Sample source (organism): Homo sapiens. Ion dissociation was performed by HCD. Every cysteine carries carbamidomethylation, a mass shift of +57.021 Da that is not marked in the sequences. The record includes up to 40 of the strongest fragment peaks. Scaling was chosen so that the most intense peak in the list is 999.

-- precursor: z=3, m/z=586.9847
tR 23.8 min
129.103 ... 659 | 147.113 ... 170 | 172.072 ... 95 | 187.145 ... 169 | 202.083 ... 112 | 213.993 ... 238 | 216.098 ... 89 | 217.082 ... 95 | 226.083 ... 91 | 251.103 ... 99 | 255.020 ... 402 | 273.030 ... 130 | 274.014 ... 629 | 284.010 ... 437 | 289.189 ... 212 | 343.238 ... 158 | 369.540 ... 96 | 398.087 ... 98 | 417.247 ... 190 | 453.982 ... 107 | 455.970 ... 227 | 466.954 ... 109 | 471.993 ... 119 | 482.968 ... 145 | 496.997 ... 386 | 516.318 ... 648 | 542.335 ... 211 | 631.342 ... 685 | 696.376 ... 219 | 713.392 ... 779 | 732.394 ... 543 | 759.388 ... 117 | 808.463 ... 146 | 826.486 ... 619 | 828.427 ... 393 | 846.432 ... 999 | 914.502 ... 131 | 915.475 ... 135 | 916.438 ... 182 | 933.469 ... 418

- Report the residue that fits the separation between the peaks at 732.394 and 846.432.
  Spacing 114.038 -> asparagine (N), residue mass 114.043.

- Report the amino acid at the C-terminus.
  Lysine [K].

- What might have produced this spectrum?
  1. KTIAQGNLSNTDVQAAK - 0.99

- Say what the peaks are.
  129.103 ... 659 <y1-H2O+> | 147.113 ... 170 <y1+> | 172.072 ... 95 <int. GN> | 187.145 ... 169 <n/a> | 202.083 ... 112 <int. SN> | 213.993 ... 238 <n/a> | 216.098 ... 89 <int. NT> | 217.082 ... 95 <int. TD> | 226.083 ... 91 <n/a> | 251.103 ... 99 <n/a> | 255.020 ... 402 <n/a> | 273.030 ... 130 <n/a> | 274.014 ... 629 <n/a> | 284.010 ... 437 <n/a> | 289.189 ... 212 <y3+> | 343.238 ... 158 <b3+> | 369.540 ... 96 <n/a> | 398.087 ... 98 <n/a> | 417.247 ... 190 <y4+> | 453.982 ... 107 <n/a> | 455.970 ... 227 <n/a> | 466.954 ... 109 <n/a> | 471.993 ... 119 <n/a> | 482.968 ... 145 <n/a> | 496.997 ... 386 <n/a> | 516.318 ... 648 <y5+> | 542.335 ... 211 <b5+> | 631.342 ... 685 <y6+> | 696.376 ... 219 <b7-NH3+> | 713.392 ... 779 <b7+> | 732.394 ... 543 <y7+> | 759.388 ... 117 <n/a> | 808.463 ... 146 <b8-H2O+> | 826.486 ... 619 <b8+> | 828.427 ... 393 <y8-H2O+> | 846.432 ... 999 <y8+> | 914.502 ... 131 <n/a> | 915.475 ... 135 <y9-H2O+> | 916.438 ... 182 <y9-NH3+> | 933.469 ... 418 <y9+>

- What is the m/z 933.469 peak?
  m/z 933.469 is y9+: the last 9 residues (SNTDVQAAK), charge 1+.

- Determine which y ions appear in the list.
  y1, y3, y4, y5, y6, y7, y8 and y9.

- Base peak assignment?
  The ion y8+ gives the peak at m/z 846.432; it corresponds to the last 8 residues (NTDVQAAK), charge 1+.